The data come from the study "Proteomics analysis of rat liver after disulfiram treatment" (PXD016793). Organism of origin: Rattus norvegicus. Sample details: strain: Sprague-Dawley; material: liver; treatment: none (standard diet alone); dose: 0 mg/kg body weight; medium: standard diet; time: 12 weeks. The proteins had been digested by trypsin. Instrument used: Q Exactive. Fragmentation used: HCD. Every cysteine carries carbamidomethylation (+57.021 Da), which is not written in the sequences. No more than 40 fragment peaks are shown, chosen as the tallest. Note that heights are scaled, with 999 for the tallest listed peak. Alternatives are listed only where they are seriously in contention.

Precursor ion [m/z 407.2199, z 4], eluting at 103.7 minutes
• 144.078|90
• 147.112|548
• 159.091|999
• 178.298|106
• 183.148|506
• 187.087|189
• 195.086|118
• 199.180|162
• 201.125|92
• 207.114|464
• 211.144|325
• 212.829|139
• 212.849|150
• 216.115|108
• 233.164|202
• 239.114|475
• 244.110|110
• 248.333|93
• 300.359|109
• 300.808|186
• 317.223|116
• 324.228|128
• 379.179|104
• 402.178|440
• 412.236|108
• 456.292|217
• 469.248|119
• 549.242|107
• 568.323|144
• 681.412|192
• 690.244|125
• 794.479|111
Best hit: THYFWPLLVGHQK
Confidence: secure, 99%
Lower-ranked matches: -
Molecular formula: C80H112N20O17
Matched intensity: 61%
Backbone bonds with an ion: 9 of 12
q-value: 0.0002
Protein match: Leucine-rich PPR motif-containing protein, mitochondrial (Lrpprc, Q5SGE0)
Residues the ladder does not order: T1-H2, W5-P6, H11-Q12
Ion assignments:
147.112 → y1
159.091 → immonium W
183.148 → internal PL-CO
195.086 → internal GH
211.144 → internal PL
239.114 → b2
324.228 → internal PLL
402.178 → b3
412.236 → y3
469.248 → y4
549.242 → b4
568.323 → y5
681.412 → y6
794.479 → y7